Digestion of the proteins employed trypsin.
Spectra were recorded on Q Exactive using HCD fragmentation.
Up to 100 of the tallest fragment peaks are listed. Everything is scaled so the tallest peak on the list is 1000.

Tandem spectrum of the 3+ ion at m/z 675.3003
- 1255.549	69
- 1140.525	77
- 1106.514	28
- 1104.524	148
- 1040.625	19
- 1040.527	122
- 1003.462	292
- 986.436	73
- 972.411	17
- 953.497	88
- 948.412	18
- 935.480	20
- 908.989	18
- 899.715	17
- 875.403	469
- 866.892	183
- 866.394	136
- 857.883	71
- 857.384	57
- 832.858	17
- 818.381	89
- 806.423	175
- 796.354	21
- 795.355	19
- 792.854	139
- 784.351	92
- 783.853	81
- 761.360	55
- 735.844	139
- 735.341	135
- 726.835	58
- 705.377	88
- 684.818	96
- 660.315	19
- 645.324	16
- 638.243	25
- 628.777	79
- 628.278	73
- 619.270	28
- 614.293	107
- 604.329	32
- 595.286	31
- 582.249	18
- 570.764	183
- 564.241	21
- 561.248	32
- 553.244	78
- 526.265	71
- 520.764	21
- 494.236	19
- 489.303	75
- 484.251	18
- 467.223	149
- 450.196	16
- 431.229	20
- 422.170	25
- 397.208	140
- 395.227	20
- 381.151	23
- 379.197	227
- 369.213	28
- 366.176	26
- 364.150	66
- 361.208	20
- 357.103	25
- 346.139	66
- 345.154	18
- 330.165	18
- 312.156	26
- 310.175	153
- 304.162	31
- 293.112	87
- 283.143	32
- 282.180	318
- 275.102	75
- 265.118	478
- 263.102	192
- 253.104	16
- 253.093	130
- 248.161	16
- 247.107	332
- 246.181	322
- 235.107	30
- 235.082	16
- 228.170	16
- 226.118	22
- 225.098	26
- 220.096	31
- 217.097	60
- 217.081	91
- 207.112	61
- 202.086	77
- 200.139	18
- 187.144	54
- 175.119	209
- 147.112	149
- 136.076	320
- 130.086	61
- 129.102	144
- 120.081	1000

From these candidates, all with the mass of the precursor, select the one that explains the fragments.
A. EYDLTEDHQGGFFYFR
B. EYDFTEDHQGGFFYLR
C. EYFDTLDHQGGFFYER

C fits best. How many b and y ions does each candidate match? 3 for A, 5 for B and 17 for C.

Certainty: 0.99
Peak identities: 120.081 -> imm F, 136.076 -> imm Y, 175.119 -> y1, 217.081 -> internal DT, 225.098 -> internal DH-CO, 235.107 -> internal FD-CO, 253.093 -> internal DH, 263.102 -> internal FD, 265.118 -> a2, 275.102 -> b2-H2O, 293.112 -> b2, 304.162 -> y2, 312.156 -> internal DTL-H2O, 330.165 -> internal DTL, 346.139 -> internal FDT-H2O, 364.150 -> internal FDT, 366.176 -> internal LDH, 381.151 -> internal DHQ, 422.170 -> b3-H2O, 450.196 -> y3-NH3, 467.223 -> y3, 494.236 -> internal LDHQ, 570.764 -> y9 2+, 614.293 -> y4, 619.270 -> y10-H2O 2+, 628.278 -> y10 2+, 628.777 -> y10 2+ M+1, 638.243 -> b5-H2O, 684.818 -> y11 2+, 726.835 -> y12-NH3 2+, 735.341 -> y12 2+, 735.844 -> y12 2+ M+1, 761.360 -> y5, 783.853 -> y13-H2O 2+, 784.351 -> y13-H2O 2+ M+1, 792.854 -> y13 2+, 818.381 -> y6, 857.384 -> y7-H2O, 857.883 -> y14-NH3 2+, 866.394 -> y14 2+, 866.892 -> y14 2+ M+1, 875.403 -> y7, 986.436 -> y8-NH3, 1003.462 -> y8, 1140.525 -> y9, 1255.549 -> y10